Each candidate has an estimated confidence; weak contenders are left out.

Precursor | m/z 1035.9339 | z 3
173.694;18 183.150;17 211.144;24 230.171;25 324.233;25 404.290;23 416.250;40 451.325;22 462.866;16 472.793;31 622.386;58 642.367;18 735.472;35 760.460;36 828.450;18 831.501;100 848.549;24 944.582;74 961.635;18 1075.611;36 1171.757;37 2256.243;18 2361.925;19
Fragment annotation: int. PI-CO at 183.150, int. PI at 211.144, b(1) at 404.290, y(1) at 451.325, y(3) at 622.386, y(4) at 735.472, b(4) at 760.460, b(5) at 831.501, y(5) at 848.549, b(6) at 944.582, y(6) at 961.635, b(7) at 1075.611, y(8) at 1171.757
Leading candidate: [TMTpro]-VELNALMTDETISNVPILILGNK[TMTpro] [99%]
Formula: C126[13C]14H239N29[15N]4O42S | Error: +4.7 ppm | Matched intensity: 69% | Bonds covered: 11 of 22 | Source protein: Small COPII coat GTPase SAR1A (Sar1a, P36536) | Protein positions: 113-135 | Precursor neutral mass: 3104.780 Da

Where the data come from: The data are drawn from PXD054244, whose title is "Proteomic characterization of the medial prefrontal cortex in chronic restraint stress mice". This sample is of Mus musculus origin. Experimental condition: material: medial prefrontal cortex. Enzyme: trypsin. Instrument of acquisition: Orbitrap Fusion Lumos.